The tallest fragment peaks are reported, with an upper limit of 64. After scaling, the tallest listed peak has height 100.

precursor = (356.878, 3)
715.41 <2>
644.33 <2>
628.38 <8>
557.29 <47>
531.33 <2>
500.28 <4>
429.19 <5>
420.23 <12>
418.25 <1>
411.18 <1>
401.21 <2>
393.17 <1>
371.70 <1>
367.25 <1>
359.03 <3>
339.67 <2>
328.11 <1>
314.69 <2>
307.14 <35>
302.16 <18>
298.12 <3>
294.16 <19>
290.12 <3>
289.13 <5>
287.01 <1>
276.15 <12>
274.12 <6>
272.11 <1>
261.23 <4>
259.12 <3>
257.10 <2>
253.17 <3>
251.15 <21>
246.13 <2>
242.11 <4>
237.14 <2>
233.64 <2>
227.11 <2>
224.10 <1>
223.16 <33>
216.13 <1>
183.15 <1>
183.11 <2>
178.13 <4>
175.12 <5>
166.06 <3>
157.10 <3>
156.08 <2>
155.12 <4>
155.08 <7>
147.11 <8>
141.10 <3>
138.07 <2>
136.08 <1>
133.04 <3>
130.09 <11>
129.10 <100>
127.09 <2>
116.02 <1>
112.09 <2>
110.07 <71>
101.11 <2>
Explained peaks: 147.11 is y1+; 418.25 is y3+; 531.33 is y4+; 628.38 is y5+; 314.69 is y5++; 715.41 is y6+; 129.10 is y1-H2O+; 130.09 is y1-NH3+; 401.21 is y3-NH3+; 183.11 is b2-NH3+; 101.11 is a1+; 112.09 is immonium R-NH3
Best match: KAPGSPIRDK
Match confidence: fairly high
Other contenders: none in contention
Elemental formula: C46H81N15O14; Cleavages seen: 5 of 9; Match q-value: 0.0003; From protein: Phosphate acetyltransferase (HMPREF9195_00377, A0AA87NUD3); Protein positions: 261-270; Residues whose order the peaks leave open: K1-G4, R8-D9

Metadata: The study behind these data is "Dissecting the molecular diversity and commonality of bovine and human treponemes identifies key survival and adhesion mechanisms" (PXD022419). Conditions of this sample: organism: Treponema sp. T19; material: cell pellet. Enzyme used for proteolysis: trypsin. Data acquired on Q Exactive.